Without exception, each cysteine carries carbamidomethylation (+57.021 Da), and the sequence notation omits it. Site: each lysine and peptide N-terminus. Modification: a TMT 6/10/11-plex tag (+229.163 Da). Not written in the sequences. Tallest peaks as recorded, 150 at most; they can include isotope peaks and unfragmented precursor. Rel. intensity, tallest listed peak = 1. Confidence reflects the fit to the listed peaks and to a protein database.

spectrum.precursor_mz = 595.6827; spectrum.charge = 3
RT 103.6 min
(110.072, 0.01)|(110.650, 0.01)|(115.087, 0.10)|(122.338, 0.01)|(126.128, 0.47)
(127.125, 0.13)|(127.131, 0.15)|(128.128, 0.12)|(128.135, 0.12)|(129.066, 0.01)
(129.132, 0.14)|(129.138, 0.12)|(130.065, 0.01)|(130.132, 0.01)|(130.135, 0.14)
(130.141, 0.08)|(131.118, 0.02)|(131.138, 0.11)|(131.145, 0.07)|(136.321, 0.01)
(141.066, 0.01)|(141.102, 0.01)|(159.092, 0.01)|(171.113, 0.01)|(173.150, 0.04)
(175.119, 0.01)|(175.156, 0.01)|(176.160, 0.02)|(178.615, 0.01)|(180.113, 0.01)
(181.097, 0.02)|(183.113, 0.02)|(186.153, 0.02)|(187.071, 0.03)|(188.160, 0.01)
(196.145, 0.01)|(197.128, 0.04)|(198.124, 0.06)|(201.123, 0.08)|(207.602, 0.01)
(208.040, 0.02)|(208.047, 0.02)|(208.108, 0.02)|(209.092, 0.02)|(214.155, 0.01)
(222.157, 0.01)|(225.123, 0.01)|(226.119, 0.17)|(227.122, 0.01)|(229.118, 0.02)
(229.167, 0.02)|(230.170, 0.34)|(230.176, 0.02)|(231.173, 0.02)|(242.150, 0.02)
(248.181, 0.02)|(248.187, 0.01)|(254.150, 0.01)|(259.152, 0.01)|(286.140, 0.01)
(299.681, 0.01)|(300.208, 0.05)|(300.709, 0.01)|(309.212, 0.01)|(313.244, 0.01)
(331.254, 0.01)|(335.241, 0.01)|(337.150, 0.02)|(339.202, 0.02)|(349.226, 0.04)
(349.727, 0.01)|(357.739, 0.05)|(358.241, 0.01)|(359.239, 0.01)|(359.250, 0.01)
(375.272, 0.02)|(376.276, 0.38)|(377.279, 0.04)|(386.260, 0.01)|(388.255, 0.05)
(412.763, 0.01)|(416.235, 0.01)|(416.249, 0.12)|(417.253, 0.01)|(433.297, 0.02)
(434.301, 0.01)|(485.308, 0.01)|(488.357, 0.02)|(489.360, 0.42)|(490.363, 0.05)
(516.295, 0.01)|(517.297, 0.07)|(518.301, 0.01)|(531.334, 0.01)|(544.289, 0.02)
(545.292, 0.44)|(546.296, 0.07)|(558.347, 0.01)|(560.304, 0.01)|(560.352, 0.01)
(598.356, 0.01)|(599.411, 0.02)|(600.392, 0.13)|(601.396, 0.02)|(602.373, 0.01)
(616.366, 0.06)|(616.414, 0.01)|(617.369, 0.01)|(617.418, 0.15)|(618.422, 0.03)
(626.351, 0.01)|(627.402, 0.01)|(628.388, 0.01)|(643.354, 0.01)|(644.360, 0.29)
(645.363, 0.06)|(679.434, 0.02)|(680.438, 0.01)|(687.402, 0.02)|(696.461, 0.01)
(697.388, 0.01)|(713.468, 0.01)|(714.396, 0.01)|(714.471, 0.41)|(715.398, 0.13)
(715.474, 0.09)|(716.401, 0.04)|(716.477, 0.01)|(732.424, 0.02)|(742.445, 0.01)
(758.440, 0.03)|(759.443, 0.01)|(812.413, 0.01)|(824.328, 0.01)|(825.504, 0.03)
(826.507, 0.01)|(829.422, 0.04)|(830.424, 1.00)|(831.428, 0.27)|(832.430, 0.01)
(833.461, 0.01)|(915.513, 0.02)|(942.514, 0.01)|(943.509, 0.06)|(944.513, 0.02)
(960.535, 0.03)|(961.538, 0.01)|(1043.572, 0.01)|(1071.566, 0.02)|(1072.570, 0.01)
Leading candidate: WEVADLQPQLK
Match confidence: near certain
Not ruled out: n/a
Formula: C77[13C]8H135N17[15N]2O22; Monoisotopic mass: 1784.0238 Da; Precursor mass error: +1.4 ppm; Matched intensity: 87%; Cleavages seen: 10 of 10; Source protein: Cytochrome b-c1 complex subunit 2, mitochondrial (UQCRC2, P22695); Position in protein: 149-159; Organism: Homo sapiens; Precursor neutral mass: 1784.026 Da
Fragment matches: 126.128 = tag reporter, 127.125 = tag reporter, 127.131 = tag reporter, 128.128 = tag reporter, 128.135 = tag reporter, 129.132 = tag reporter, 129.138 = tag reporter, 130.132 = tag reporter, 130.135 = tag reporter, 130.141 = tag reporter, 131.138 = tag reporter, 131.145 = tag reporter, 159.092 = imm. W, 171.113 = internal VA, 187.071 = internal AD, 198.124 = internal QP-28, 201.123 = internal EV-28, 214.155 = internal LQ-28, 226.119 = internal QP, 227.122 = internal QP M+1, 229.118 = internal EV, 230.170 = tag ion, 231.173 = tag ion M+1, 242.150 = internal LQ, 286.140 = internal VAD, 309.212 = y3^2+, 339.202 = internal LQP, 349.226 = y4-17^2+, 349.727 = y4-17^2+ M+1, 357.739 = y4^2+, 358.241 = y4^2+ M+1, 359.250 = y1-17, 376.276 = y1, 377.279 = y1 M+1, 388.255 = a1, 416.249 = b1, 417.253 = b1 M+1, 489.360 = y2, 490.363 = y2 M+1, 517.297 = a2, 518.301 = a2 M+1, 545.292 = b2, 546.296 = b2 M+1, 599.411 = y3-18, 600.392 = y3-17, 601.396 = y3-17 M+1, 616.366 = a3, 617.369 = a3 M+1, 617.418 = y3, 618.422 = y3 M+1, 626.351 = b3-18, 644.360 = b3, 645.363 = b3 M+1, 687.402 = a4, 696.461 = y4-18, 697.388 = b4-18, 714.471 = y4, 715.398 = b4, 715.474 = y4 M+1, 716.401 = b4 M+1, 716.477 = y4 M+2, 812.413 = b5-18, 825.504 = y5-17, 826.507 = y5-17 M+1, 830.424 = b5, 831.428 = b5 M+1, 832.430 = b5 M+2, 915.513 = a6, 943.509 = b6, 944.513 = b6 M+1, 1043.572 = a7, 1071.566 = b7, 1072.570 = b7 M+1

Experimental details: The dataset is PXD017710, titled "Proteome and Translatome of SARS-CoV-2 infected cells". Source organism: Homo sapiens. The sample: run type: fraction series; material: cells; fraction: 5. Proteolysis was carried out with trypsin. Acquisition details: instrument Q Exactive HF, fragmentation HCD.